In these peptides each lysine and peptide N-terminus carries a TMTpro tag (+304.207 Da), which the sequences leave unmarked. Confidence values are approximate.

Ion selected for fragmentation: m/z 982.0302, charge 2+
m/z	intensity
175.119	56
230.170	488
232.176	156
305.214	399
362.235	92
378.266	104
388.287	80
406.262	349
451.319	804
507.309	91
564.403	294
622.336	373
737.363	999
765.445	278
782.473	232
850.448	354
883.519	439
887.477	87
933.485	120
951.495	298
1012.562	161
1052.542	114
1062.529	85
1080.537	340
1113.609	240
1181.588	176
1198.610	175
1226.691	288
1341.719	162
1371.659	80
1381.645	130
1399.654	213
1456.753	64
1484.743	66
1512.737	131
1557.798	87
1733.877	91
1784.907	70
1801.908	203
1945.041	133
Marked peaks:
* 305.21 = cleaved tag
* 378.27 = a1
* 406.26 = b1
* 451.32 = y1
* 507.31 = b2
* 564.40 = y2
* 622.34 = b3
* 737.36 = b4
* 765.45 = y3-NH3
* 782.47 = y3
* 850.45 = b5
* 883.52 = y4
* 933.49 = b6-H2O
* 951.50 = b6
* 1012.56 = y5
* 1052.54 = a7
* 1062.53 = b7-H2O
* 1080.54 = b7
* 1113.61 = y6
* 1181.59 = b8
* 1226.69 = y7
* 1341.72 = y8
* 1371.66 = a9
* 1381.65 = b9-H2O
* 1399.65 = b9
* 1456.75 = y9
* 1484.74 = a10
* 1512.74 = b10
* 1557.80 = y10
Top hit: TTDDLTETW(diox)LK
Match confidence: fairly confident
Elemental formula: C74[13C]14H141N15[15N]4O30
Mass error: +0.8 ppm
Explained intensity: 82%
Backbone bonds with an ion: 10 of 10
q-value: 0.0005
Taxon: Mus musculus
Measured neutral mass: 1962.046 Da
Residues whose order the peaks leave open: none

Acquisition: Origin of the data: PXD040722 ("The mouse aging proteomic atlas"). The sample derives from Mus musculus. The sample: strain: C57BL/6J; genotype: wild type; mixed in run: ages 6, 15, 24 and 30 months. Protease used: trypsin. MS/MS acquired on Orbitrap Fusion Lumos.